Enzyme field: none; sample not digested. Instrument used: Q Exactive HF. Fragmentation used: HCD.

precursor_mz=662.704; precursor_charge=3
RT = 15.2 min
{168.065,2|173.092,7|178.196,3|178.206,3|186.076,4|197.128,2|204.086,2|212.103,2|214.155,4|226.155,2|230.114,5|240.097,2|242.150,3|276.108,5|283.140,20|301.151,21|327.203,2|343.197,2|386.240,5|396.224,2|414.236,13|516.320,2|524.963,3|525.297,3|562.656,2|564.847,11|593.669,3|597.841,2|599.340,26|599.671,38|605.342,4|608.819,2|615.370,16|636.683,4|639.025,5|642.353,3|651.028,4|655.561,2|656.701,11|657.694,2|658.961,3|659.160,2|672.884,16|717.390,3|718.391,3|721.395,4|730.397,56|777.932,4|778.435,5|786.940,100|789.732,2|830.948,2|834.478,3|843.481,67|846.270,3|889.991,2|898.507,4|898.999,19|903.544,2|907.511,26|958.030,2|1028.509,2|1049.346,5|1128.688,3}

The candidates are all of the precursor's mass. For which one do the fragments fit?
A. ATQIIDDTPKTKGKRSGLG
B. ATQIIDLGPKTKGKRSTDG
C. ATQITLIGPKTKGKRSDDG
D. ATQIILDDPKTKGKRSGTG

A
Ion matches (b and y): 15 for A, 11 for B, 8 for C and 9 for D.

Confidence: very strong
Identified fragments:
m/z 173.09: b2
m/z 212.10: internal-TQ-18
m/z 214.16: internal-QI-28
m/z 226.16: internal-PK
m/z 230.11: internal-TQ
m/z 242.15: internal-QI
m/z 283.14: b3-18
m/z 301.15: b3
m/z 327.20: internal-TPK
m/z 343.20: internal-TQI
m/z 386.24: a4
m/z 396.22: b4-18
m/z 414.24: b4
m/z 516.32: y10^2
m/z 562.66: y16^3
m/z 564.85: y11^2
m/z 605.34: y17^3
m/z 615.37: y12^2
m/z 639.03: y18^3
m/z 642.35: b6
m/z 656.70: parent-18^3
m/z 672.88: y13^2
m/z 721.40: y14-18^2
m/z 730.40: y14^2
m/z 777.93: y15-18^2
m/z 778.44: y15-18^2 13C
m/z 786.94: y15^2
m/z 834.48: y16-18^2
m/z 843.48: y16^2
m/z 898.51: y17-18^2
m/z 899.00: y17-17^2
m/z 903.54: y9
m/z 907.51: y17^2
m/z 958.03: y18^2
m/z 1128.69: y11